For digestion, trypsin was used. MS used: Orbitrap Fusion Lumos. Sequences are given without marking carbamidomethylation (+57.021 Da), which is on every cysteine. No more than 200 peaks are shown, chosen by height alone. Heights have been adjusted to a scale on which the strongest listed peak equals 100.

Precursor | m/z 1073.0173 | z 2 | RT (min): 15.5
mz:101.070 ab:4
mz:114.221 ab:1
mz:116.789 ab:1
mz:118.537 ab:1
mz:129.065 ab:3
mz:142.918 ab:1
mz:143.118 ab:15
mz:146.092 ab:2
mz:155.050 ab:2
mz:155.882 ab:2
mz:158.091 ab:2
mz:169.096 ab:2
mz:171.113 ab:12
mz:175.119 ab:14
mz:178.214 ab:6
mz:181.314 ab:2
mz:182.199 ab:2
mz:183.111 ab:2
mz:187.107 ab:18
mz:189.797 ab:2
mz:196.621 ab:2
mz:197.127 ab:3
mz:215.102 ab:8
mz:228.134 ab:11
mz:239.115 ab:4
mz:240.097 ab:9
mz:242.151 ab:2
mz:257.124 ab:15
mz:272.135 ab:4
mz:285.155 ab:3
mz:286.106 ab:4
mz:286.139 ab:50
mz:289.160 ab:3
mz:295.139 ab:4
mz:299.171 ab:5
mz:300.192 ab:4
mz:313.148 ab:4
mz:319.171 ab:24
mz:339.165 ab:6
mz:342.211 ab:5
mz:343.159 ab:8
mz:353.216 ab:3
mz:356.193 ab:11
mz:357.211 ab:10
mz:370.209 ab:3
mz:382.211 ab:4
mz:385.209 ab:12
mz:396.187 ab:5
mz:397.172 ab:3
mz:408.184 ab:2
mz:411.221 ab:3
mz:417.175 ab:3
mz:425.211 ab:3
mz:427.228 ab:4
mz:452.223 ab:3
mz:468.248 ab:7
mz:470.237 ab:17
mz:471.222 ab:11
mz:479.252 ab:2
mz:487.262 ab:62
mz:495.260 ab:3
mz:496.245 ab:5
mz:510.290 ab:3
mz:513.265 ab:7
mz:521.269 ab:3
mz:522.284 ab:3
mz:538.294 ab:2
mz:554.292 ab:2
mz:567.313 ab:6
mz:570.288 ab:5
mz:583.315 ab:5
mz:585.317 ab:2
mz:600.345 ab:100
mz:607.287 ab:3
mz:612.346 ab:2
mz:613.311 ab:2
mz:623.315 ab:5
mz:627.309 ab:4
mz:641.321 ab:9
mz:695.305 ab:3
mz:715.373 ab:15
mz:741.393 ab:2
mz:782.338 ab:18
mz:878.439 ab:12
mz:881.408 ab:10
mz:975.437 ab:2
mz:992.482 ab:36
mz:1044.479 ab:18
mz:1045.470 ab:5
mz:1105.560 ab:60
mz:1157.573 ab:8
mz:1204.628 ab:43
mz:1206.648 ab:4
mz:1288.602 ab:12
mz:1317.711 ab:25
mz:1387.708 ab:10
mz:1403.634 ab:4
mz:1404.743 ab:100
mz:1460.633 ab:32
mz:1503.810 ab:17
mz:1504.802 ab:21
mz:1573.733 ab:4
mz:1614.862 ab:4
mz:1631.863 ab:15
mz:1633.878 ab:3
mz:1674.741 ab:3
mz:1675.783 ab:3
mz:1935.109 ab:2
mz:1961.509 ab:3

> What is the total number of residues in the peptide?
22 residues in total.

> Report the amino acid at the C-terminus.
It is arginine (R).

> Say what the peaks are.
- y1, 175.119
- y3, 319.171
- y7, 695.305
- y8, 782.338
- y9, 881.408
- y10, 1044.479
- y11, 1157.573
- y12, 1288.602
- y13, 1403.634
- y14, 1460.633
- y15, 1573.733
- b2, 171.113
- b3, 242.151
- b4, 299.171
- b5, 370.209
- y1-NH3, 158.091
- y4-NH3, 417.175
- y11-H2O²⁺, 570.288
- b7-H2O, 554.292
- a2, 143.118
- a5, 342.211

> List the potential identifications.
GLAGATTLGDMIYVSGGFDGSR (near certain)

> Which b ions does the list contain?
b2, b3, b4 and b5.

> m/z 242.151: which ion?
The peak at m/z 242.151 is assigned to b3, which represents the first 3 residues (GLA), charge 1+.

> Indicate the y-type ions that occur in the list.
y1, y3, y7, y8, y9, y10, y11, y12, y13, y14 and y15.

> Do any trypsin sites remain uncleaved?
Count: 0.